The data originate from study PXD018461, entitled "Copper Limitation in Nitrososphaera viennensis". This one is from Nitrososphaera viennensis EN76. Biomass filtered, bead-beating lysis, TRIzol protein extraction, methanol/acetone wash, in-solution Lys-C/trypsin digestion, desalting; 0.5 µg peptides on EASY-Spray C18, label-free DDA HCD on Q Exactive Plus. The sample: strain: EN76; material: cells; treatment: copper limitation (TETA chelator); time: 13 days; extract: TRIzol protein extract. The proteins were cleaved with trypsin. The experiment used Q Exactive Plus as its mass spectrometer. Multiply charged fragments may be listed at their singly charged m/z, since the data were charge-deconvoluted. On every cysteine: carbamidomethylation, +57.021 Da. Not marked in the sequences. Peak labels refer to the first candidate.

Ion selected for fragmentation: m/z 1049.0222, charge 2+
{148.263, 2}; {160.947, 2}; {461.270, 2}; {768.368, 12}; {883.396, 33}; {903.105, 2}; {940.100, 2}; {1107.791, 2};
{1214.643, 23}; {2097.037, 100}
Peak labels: y4 461.270, b6 768.368, b7 883.396, y11 1214.643, p 2097.037
Best match: RFSVYDDPVRASQDSQVK
Assignment confidence: 0.60